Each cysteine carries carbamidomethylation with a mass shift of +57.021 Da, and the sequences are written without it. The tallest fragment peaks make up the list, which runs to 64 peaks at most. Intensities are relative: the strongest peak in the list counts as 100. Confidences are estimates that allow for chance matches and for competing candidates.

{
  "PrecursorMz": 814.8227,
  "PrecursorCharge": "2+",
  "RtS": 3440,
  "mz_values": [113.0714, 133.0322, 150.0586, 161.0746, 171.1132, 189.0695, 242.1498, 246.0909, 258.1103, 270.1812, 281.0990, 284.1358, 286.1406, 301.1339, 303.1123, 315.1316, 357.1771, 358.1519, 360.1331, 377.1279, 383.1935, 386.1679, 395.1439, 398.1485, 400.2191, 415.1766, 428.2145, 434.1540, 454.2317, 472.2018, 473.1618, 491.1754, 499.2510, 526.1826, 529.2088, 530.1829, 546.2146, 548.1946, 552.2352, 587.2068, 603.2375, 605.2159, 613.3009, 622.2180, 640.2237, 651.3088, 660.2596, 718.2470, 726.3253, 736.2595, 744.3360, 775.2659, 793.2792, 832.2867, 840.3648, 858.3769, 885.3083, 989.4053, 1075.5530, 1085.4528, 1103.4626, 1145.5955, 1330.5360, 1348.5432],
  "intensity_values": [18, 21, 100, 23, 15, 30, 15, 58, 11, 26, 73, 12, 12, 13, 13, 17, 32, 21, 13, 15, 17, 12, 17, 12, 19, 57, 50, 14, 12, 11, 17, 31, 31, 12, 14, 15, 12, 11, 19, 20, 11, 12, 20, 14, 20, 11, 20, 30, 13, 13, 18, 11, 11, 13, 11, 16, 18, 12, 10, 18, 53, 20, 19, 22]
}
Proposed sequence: ADLGAAGGMGGMGGMGGMM
Confidence in the match: 99%
Not ruled out: none close
Modified residues: none | Precursor error: +1.4 ppm | Intensity explained: 53% | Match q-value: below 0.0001 | Protein match: Chaperonin GroEL (groEL, Q7MAZ7) | Location: 530-548 | Taxon: Photorhabdus laumondii | Neutral mass: 1627.631 Da | Order taken from the database: A1-G4, G7-M9
Peaks accounted for: y(1) 150.0586, y(2) 281.0990, int GGM 246.0909, b(14) 1103.4626, b(5) 428.2145, b(4) 357.1771, b(6) 499.2510, int GM 189.0695, int GM-CO 161.0746, b(17) 1348.5432, y(7) 640.2237, b(17)-H2O 1330.5360, a(5) 400.2191, b(9) 744.3360, y(10) 885.3083, b(14)-H2O 1085.4528, y(4) 395.1439, b(11) 858.3769, int LGA 242.1498, y(4)-H2O 377.1279, int LG 171.1132, int GGMG 303.1123, b(9)-H2O 726.3253, y(5) 526.1826, int DLG 286.1406, b(11)-H2O 840.3648

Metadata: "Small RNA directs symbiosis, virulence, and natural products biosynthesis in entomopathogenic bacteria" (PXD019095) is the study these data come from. Material from Photorhabdus laumondii was analysed. Digestion enzyme: trypsin. Mass spectrometer: Q Exactive.